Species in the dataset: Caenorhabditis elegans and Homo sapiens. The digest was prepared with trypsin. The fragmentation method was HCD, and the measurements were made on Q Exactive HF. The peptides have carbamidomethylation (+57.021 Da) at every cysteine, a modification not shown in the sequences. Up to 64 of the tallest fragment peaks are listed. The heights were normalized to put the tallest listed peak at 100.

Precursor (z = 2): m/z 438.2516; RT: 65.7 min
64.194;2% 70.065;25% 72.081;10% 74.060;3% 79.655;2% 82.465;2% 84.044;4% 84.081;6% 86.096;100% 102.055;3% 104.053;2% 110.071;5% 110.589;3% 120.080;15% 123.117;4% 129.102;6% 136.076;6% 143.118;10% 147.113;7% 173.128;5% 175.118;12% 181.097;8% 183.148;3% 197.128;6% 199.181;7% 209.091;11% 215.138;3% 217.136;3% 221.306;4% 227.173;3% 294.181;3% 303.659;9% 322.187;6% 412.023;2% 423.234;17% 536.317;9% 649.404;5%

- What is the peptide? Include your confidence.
  EPLLTFR
Chance of being right: 99%

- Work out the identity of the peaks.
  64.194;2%[?] 70.065;25%[imm P] 72.081;10%[?] 74.060;3%[imm T] 79.655;2%[?] 82.465;2%[?] 84.044;4%[imm E-H2O] 84.081;6%[?] 86.096;100%[imm L/I] 102.055;3%[a1] 104.053;2%[?] 110.071;5%[?] 110.589;3%[?] 120.080;15%[imm F] 123.117;4%[?] 129.102;6%[?] 136.076;6%[?] 143.118;10%[?] 147.113;7%[?] 173.128;5%[?] 175.118;12%[y1] 181.097;8%[?] 183.148;3%[?] 197.128;6%[internal-LT-H2O] 199.181;7%[internal-LL-CO] 209.091;11%[b2-H2O] 215.138;3%[internal-LT] 217.136;3%[?] 221.306;4%[?] 227.173;3%[internal-LL] 294.181;3%[?] 303.659;9%[?] 322.187;6%[y2] 412.023;2%[?] 423.234;17%[y3] 536.317;9%[y4] 649.404;5%[y5]

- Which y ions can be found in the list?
  y1, y2, y3, y4 and y5.

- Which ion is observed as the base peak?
  It is imm L/I at m/z 86.096: the immonium ion of leucine or isoleucine.

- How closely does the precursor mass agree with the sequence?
  The m/z calculates to 438.2529, so the error is -3.0 ppm.

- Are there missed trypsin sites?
  No missed cleavages.